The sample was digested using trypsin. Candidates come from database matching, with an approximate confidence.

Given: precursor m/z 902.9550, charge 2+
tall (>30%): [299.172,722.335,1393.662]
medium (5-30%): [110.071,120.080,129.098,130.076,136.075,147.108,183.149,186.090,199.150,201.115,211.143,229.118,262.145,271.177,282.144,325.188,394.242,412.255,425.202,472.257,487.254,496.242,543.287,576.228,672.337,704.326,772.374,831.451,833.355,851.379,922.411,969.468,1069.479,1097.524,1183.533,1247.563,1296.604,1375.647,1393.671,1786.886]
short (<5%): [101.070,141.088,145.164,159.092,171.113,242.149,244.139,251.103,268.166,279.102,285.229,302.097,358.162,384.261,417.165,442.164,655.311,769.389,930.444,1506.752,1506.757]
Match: QGLLPLNFAEPEAYDK
ID confidence: 99%
Elemental formula: C83H125N19O26
Mass error: -4.9 ppm
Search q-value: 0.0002
Neutral mass: 1803.895 Da
Order taken from the database: Q1-G2, P11-E12, D15-K16
Ion assignments: 101.070 a1+ | 120.080 F immonium | 136.075 Y immonium | 171.113 int(GL) | 183.149 int(LP-CO) | 186.090 b2+ | 211.143 int(LP) | 262.145 y2+ | 271.177 a3+ | 282.144 b3-NH3+ | 299.172 b3+ | 325.188 int(PLN) | 384.261 a4+ | 394.242 b4-H2O+ | 412.255 b4+ | 425.202 y3+ | 472.257 int(PLNF) | 496.242 y4+ | 576.228 int(PEAYD) | 672.337 int(PLNFAE) | 704.326 y6-H2O+ | 722.335 y6+ | 833.355 y7-H2O+ | 851.379 y7+ | 922.411 y8+ | 1069.479 y9+ | 1183.533 y10+ | 1296.604 y11+ | 1375.647 y12-H2O+ | 1393.662 y12+ | 1506.752 y13+